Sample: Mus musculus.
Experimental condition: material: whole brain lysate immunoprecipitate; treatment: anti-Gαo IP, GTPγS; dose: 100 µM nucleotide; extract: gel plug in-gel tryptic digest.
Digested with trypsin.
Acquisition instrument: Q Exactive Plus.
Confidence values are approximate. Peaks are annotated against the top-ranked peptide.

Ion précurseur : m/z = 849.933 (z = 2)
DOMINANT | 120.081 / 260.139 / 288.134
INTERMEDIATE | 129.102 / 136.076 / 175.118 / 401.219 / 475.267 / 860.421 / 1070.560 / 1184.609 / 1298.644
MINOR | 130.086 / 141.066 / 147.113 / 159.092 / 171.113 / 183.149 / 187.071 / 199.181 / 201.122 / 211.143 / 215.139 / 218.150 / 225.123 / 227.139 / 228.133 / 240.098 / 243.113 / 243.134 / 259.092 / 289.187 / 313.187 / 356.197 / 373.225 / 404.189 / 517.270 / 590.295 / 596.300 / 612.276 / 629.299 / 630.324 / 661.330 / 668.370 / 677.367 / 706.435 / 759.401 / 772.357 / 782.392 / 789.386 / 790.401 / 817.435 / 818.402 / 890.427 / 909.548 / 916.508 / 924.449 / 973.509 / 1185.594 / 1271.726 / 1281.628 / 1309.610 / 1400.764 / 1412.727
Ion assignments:
mz,ion
147.113,y(1)
218.150,y(2)
289.187,y(3)
475.267,y(4)
590.295,y(5)
661.330,y(6)
789.386,y(7)
860.421,y(8)
973.509,y(9)
1070.560,y(10)
1184.609,y(11)
1298.644,y(12)
141.066,b(1)
288.134,b(2)
401.219,b(3)
629.299,b(5)
129.102,y(1)-H2O
130.086,y(1)-NH3
201.122,y(2)-NH3
772.357,y(7)-NH3
1281.628,y(12)-NH3
612.276,b(5)-NH3
260.139,a(2)
373.225,a(3)
183.149,internal-PL-CO
187.071,internal-AD
211.143,internal-PL
228.133,internal-IN
313.187,internal-LAQ
596.300,internal-PLAQAD
120.081,immonium F
159.092,immonium W
Rank 1: (+26.02)-NFINNPLAQADWAAK
Chance of being right: 0.90
PTMs: an acetaldehyde adduct on the N-terminus
Monoisotopic mass: 1697.8526 Da
Explained intensity: 76%
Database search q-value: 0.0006
From protein: Myosin-9 (Myh9, Q8VDD5)
Observed mass: 1697.851 Da